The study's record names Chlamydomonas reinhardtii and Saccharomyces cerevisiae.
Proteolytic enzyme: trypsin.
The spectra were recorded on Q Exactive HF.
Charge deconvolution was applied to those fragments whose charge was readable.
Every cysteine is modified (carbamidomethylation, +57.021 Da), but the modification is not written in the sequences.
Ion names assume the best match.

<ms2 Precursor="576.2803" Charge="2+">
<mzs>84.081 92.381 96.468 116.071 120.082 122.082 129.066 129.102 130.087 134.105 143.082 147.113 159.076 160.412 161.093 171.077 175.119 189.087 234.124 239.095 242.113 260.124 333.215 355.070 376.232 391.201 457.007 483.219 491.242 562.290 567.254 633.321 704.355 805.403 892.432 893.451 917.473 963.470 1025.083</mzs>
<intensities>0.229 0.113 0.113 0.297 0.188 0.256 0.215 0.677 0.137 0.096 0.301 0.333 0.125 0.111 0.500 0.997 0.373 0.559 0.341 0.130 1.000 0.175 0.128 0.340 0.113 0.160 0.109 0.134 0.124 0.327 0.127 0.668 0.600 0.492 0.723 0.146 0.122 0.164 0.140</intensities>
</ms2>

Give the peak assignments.
242.113 is b3-H2O | 171.077 is b2-H2O | 892.432 is y9 | 129.102 is y1-H2O | 633.321 is y6 | 704.355 is y7 | 189.087 is b2 | 161.093 is a2 | 805.403 is y8 | 147.113 is y1 | 562.290 is y5 | 143.082 is AA internal | 84.081 is K-NH3 immonium | 260.124 is b3 | 963.470 is y10 | 130.087 is y1-NH3 | 159.076 is AS internal | 491.242 is y4

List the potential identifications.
{"STASTAAANTEK": "almost certain"}